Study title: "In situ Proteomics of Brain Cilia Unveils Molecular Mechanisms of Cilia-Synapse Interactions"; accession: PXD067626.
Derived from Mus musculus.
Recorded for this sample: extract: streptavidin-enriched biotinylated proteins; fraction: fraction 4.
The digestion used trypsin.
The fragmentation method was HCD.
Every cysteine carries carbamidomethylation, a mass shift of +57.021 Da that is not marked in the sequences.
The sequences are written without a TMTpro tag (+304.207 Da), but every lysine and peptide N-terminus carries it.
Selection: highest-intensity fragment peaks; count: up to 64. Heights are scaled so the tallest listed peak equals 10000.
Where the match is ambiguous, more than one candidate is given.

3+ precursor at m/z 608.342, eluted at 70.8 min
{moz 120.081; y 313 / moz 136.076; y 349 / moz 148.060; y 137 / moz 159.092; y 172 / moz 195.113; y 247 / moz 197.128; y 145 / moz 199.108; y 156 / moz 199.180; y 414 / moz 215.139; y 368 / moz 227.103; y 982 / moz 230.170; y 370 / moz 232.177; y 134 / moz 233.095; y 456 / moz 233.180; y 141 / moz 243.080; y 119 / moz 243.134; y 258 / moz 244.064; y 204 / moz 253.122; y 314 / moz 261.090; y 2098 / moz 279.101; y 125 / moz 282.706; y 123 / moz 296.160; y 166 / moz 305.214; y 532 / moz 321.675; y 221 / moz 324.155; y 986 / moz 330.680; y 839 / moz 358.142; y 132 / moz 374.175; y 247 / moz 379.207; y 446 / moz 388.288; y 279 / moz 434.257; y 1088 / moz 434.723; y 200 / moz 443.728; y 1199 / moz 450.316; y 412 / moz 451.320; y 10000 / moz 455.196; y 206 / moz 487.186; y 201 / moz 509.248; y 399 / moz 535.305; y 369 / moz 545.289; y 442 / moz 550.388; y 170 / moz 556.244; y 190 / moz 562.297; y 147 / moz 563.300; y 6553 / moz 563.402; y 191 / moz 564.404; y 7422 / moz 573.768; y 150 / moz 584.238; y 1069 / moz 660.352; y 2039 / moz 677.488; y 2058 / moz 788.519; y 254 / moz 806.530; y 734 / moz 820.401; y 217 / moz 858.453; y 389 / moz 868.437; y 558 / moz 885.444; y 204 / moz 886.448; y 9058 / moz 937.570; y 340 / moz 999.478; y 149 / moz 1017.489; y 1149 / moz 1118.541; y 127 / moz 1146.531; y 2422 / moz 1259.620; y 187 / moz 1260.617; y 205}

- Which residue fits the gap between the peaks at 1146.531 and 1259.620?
  A gap of 113.089 fits leucine or isoleucine (L/I), residue mass 113.084.

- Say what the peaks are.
  451.32  y1 +K
564.40  y2 +L
282.71  y2++
677.49  y3 +L
806.53  y4 +E
937.57  y5 +M
434.26  b1 +E
563.30  b2 +E
660.35  b3 +P
886.45  b5 +PE
1017.49  b6 +M
1146.53  b7 +E
1259.62  b8 +L
788.52  y4-H2O
545.29  b2-H2O
868.44  b5-H2O
999.48  b6-H2O
535.31  a2
858.45  a5
1118.54  a7
195.11  int. PP
199.11  int. EP-CO
215.14  int. EL-CO
227.10  int. EP
233.10  int. EM-CO
243.08  int. EM-H2O
243.13  int. EL
261.09  int. EM
324.16  int. EPP
358.14  int. PEM
374.18  int. MEL
455.20  int. PPEM
487.19  int. PEME
584.24  int. PPEME
305.21  tag ion
1260.62  b8 M+1

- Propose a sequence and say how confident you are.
  EEPPEMELLK (0.99)

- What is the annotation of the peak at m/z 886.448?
  m/z 886.448 is due to b5, that is, the first 5 residues (EEPPE), charge 1+.

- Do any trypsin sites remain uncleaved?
  No, none.